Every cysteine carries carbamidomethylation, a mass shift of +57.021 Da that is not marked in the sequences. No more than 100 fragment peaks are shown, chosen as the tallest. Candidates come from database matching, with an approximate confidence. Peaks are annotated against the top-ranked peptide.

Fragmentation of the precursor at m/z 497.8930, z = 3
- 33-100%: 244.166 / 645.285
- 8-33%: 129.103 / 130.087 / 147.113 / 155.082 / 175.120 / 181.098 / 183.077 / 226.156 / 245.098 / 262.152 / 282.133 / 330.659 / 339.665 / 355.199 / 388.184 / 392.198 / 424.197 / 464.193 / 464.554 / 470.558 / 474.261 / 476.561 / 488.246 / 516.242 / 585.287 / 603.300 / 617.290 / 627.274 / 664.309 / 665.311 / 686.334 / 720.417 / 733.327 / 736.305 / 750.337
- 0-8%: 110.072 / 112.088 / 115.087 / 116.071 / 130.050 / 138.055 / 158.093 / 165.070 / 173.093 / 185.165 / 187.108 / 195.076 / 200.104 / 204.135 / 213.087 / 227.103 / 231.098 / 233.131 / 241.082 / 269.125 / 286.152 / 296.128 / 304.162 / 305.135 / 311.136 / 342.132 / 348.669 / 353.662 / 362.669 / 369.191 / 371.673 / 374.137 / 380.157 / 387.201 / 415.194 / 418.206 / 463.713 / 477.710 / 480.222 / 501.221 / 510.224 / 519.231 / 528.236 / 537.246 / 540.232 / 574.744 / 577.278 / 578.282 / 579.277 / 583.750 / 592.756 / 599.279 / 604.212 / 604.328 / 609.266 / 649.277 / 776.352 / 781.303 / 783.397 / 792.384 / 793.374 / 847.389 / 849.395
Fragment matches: Imm-R-NH3 = 112.088, y(1)-H2O+ = 129.103, y(1)-NH3+ = 130.087, y(1)+ = 147.113, y(3)++ = 187.108, TE-H2O internal = 213.087, y(2)-H2O+ = 226.156, EP internal = 227.103, TE internal = 231.098, y(2)+ = 244.166, PM[Oxidation] internal = 245.098, b(2)-NH3+ = 269.125, b(2)+ = 286.152, y(3)-H2O+ = 355.199, b(6)-H2O++ = 362.669, b(3)-H2O+ = 369.191, b(6)++ = 371.673, EPM[Oxidation] internal = 374.137, b(3)+ = 387.201, y(7)-CH4SO++ = 392.198, y(7)-H2O++ = 415.194, y(7)++ = 424.197, y(4)+ = 474.261, precursor-CH4SO+++ = 476.561, a(4)+ = 488.246, b(4)+ = 516.242, y(5)-H2O+ = 585.287, y(5)+ = 603.300, a(5)+ = 617.290, b(5)-H2O+ = 627.274, b(5)+ = 645.285, y(6)-CH4SO+ = 686.334, y(6)+ = 750.337, y(7)+ = 847.389
Peptide call: ERTEEPM[Oxidation]ETEPK
Confidence: 99%
PTMs: oxidation on M7
Elemental formula: C60H98N16O26S
Matched intensity: 55%
Taxon: Homo sapiens
Residues the ladder does not order: E1-R2

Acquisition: Organism(s): Homo sapiens. Urea denaturation and sonication, DTT reduction, iodoacetamide alkylation, LysC/trypsin overnight digestion, C18 StageTip cleanup; label-free LC-MS/MS on Orbitrap instruments. Recorded for this sample: treatment: vehicle (DMSO); time: 7 h; method: label-free. Proteolysis: trypsin. Peptide fragmentation: HCD.